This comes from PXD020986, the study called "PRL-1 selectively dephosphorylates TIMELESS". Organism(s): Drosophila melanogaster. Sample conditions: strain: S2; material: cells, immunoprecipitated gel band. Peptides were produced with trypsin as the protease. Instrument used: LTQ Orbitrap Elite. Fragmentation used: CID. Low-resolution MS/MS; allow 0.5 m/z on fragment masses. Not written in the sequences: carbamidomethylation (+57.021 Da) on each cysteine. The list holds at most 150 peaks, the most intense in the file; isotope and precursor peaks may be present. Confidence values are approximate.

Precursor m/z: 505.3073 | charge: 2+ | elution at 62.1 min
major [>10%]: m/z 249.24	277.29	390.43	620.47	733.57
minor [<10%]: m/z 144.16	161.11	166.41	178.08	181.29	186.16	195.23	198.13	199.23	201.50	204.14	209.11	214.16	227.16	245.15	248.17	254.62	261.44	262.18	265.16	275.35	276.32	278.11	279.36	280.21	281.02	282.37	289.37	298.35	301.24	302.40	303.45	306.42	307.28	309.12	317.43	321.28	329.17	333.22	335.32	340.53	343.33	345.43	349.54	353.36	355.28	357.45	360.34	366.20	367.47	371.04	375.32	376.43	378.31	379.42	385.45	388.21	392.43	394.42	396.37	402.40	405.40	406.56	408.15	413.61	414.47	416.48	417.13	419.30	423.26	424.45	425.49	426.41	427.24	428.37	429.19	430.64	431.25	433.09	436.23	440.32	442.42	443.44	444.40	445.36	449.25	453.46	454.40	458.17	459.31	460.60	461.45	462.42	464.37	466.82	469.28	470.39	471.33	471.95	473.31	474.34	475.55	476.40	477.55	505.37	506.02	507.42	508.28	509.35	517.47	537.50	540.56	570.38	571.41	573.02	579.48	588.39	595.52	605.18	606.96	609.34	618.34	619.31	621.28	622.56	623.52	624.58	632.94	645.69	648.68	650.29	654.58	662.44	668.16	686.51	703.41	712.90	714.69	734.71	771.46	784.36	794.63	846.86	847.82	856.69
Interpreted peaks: 204.14: y2 | 360.34: y4 | 620.47: y6 | 733.57: y7 | 277.29: b2 | 390.43: b3 | 249.24: a2 | 621.28: y6 isotope | 734.71: y7 isotope
Top hit: YILLFGVGK
Match probability: 99%
Other possibilities: n/a
Mods: none; Molecular formula: C51H80N10O11; Matched intensity: 47%; Bond coverage: 4 of 8; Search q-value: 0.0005; Protein match: Mediator of RNA polymerase II transcription subunit 12 (kto, Q9VW47); Protein's organism: Drosophila melanogaster; Order not fixed by the main ion series: Y1-I2, L4-F5, G6-V7, G8-K9